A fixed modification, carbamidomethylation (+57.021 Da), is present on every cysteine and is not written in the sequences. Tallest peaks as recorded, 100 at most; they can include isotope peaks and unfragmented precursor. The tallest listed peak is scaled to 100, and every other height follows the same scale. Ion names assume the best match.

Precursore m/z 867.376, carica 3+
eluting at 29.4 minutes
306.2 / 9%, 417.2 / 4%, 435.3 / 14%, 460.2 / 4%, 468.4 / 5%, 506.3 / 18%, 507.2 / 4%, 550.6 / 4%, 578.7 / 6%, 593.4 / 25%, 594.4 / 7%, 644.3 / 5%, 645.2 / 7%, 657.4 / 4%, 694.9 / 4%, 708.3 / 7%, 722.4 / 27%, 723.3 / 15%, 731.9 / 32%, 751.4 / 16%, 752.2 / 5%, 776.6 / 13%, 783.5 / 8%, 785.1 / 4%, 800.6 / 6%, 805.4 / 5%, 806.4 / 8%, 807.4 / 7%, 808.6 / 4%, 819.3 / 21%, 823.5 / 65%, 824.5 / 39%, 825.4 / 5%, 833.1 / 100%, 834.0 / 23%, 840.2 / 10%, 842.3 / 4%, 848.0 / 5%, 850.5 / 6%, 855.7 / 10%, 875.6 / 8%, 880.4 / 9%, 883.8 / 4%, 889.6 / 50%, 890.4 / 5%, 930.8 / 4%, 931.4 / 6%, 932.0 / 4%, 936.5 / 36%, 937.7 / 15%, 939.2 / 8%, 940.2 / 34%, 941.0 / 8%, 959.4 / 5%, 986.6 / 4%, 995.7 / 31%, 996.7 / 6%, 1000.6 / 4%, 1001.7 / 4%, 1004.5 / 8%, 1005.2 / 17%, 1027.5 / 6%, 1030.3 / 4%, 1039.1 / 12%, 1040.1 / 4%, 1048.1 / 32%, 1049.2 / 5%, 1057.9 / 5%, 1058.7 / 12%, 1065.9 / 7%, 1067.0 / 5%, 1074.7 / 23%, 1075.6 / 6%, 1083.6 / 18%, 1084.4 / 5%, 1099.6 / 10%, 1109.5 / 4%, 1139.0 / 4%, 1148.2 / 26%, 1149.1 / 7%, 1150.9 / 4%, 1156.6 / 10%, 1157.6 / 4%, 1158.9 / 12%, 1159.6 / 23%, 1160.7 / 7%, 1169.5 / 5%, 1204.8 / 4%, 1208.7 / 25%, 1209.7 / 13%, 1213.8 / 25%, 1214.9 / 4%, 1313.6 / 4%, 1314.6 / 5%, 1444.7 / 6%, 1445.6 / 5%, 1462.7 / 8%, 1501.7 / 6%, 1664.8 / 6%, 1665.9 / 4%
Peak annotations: 306.2 -> y2 +MR | 435.3 -> y3 +E | 506.3 -> y4 +A | 593.4 -> y5 +S | 722.4 -> y6 +E | 823.5 -> y7 +T | 936.5 -> y8 +I | 1099.6 -> y9 +Y | 1156.6 -> y10 +G | 644.3 -> y11 2+ +M | 1000.6 -> y17 2+ | 1158.9 -> y20 2+ +TTD | 1208.7 -> y21 2+ +V | 1313.6 -> b12 | 657.4 -> b12 2+ | 1444.7 -> b13 +M | 1501.7 -> b14 +G | 751.4 -> b14 2+ | 1664.8 -> b15 +Y | 833.1 -> b15 2+ | 889.6 -> b16 2+ +I | 940.2 -> b17 2+ +T | 1004.5 -> b18 2+ +E | 1048.1 -> b19 2+ +S | 1083.6 -> b20 2+ +A | 1148.2 -> b21 2+ +E | 1213.8 -> b22 2+ +M | 417.2 -> y3-H2O | 805.4 -> y7-H2O | 468.4 -> b5-H2O | 880.4 -> b16-H2O 2+ | 995.7 -> b18-H2O 2+ | 1039.1 -> b19-H2O 2+ | 1074.7 -> b20-H2O 2+ | 806.4 -> y7-NH3 or y21 3+ | 507.2 -> y4 isotope | 594.4 -> y5 isotope | 723.3 -> y6 isotope | 824.5 -> y7 isotope | 1157.6 -> y10 isotope | 1445.6 -> b13 isotope | 1665.9 -> b15 isotope
Peptide: AIVTTDSDEHDEMGYITESAEMR [0.99]
Modifications: none | Chemical formula: C106H166N28O44S2 | Theoretical neutral mass: 2599.1054 Da | Intensity explained: 64% | Cleavages seen: 14 of 22 | Precursor neutral mass: 2599.106 Da | Residues whose order the peaks leave open: A1-I2, T4-D6, S7-E12

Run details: Organism of origin: Eubacterium limosum. Digestion: trypsin. MS used: Orbitrap Fusion. MS2 resolution: low (0.5 m/z tolerance).